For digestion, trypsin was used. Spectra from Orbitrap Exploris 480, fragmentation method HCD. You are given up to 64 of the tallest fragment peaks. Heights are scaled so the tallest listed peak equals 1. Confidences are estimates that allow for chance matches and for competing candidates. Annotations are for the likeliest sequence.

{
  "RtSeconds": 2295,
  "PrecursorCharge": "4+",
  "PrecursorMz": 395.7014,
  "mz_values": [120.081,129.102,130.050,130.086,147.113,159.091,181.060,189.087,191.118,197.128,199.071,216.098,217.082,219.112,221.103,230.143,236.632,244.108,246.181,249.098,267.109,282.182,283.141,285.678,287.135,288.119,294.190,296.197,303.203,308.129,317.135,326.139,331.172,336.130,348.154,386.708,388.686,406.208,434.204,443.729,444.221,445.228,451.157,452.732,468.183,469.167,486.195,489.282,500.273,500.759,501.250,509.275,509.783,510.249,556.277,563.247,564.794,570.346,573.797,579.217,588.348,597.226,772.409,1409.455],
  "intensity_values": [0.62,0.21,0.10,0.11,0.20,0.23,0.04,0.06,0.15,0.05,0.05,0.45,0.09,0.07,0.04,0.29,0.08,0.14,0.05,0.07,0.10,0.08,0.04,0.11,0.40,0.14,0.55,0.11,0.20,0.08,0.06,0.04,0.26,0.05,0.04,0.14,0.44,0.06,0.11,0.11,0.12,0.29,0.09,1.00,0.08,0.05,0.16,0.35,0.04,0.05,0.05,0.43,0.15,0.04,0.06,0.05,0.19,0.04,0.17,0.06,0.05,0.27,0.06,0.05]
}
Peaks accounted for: 147.113 (y1); 294.190 (y5++); 452.732 (y8++); 509.275 (y9++); 573.797 (y10++); 216.098 (b2); 287.135 (b3); 434.204 (b4); 563.247 (b5); 129.102 (y1-H2O); 130.086 (y1-NH3); 570.346 (y5-NH3); 285.678 (y5-NH3++); 772.409 (y7-NH3); 386.708 (y7-NH3++); 443.729 (y8-H2O++); 444.221 (y8-NH3++); 500.273 (y9-H2O++); 500.759 (y9-NH3++); 564.794 (y10-H2O++); 199.071 (b2-NH3); 406.208 (a4); 191.118 (int. AF-CO); 219.112 (int. AF); 348.154 (int. AFE); 120.081 (F immonium)
ID: SQAFELDSDARRGK
Confidence: 0.99
Modified residues: none
Molecular formula: C65H106N22O24
Calculated mass: 1578.7750 Da
Error: +0.9 ppm
Bonds covered: 7 of 13
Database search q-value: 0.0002
Neutral mass: 1578.776 Da